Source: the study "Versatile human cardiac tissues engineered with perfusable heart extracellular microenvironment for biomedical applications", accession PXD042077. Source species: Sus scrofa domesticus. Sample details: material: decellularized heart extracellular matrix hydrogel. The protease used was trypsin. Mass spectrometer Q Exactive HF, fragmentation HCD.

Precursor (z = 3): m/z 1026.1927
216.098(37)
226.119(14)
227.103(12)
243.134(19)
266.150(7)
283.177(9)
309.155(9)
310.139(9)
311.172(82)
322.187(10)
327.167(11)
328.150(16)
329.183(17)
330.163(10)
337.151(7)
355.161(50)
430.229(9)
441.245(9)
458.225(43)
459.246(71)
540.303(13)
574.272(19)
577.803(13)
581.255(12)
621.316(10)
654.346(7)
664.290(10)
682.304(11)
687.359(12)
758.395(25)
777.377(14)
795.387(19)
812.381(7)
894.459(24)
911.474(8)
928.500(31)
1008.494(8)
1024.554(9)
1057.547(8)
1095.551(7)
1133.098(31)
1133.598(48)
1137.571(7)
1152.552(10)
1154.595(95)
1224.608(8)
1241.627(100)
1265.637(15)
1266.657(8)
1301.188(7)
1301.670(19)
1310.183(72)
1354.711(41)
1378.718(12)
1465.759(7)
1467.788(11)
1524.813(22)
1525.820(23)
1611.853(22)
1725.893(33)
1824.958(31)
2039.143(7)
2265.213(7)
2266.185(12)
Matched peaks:
ion	m/z
y2	322.187
y3	459.246
y4	574.272
y5	687.359
y6	758.395
y8	928.500
y9	1057.547
y10	1154.595
y10++	577.803
y11	1241.627
y11++	621.316
y12	1354.711
y13	1467.788
y14	1524.813
y15	1611.853
y16	1725.893
y17	1824.958
y21++	1133.098
y25++	1310.183
b2	216.098
b3	329.183
b4	458.225
b8	812.381
y8-NH3	911.474
y10-NH3	1137.571
y11-NH3	1224.608
y25-NH3++	1301.670
y28-H2O++	1465.759
b3-H2O	311.172
a4	430.229
int. PGA	226.119
int. EP	227.103
int. LE	243.134
int. PET-H2O	310.139
int. PET	328.150
int. EPGA	355.161
int. PETIV	540.303
int. PGAEPE	581.255
int. PETIVN	654.346
y21++ isotope	1133.598
y14 isotope	1525.820
Likeliest peptide: [+57.0215]-ASLEPGAEPETIVNSGLISPEGLAIDHFR (prob. 0.75)